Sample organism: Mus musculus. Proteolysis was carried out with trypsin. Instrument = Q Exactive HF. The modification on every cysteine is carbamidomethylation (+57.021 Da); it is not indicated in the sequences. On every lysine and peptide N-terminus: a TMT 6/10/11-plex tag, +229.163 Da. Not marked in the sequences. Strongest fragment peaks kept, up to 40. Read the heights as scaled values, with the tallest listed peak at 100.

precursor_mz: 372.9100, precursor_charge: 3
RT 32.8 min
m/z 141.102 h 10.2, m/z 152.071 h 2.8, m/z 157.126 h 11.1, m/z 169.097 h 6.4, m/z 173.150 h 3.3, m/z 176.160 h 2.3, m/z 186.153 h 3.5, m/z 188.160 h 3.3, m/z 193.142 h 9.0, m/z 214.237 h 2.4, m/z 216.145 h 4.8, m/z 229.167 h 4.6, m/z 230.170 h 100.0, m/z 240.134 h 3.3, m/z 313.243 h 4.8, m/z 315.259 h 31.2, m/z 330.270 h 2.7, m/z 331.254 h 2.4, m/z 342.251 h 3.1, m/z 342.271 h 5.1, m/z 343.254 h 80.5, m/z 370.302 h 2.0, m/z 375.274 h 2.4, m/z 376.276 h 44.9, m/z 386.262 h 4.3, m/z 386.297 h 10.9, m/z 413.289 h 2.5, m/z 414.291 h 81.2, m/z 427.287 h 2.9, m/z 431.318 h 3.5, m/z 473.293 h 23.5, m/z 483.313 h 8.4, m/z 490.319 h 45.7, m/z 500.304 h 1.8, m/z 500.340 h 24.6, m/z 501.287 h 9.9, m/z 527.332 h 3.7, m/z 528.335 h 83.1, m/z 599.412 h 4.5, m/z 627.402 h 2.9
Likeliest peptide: LGGGLGGK (80%); alternatively other (20%)
Measured neutral mass: 1115.708 Da
Peak assignments: 230.170: tag ion | 315.259: a1 | 343.254: b1 | 376.276: y1 | 473.293: y3-NH3 | 490.319: y3 | 599.412: a5 | 627.402: b5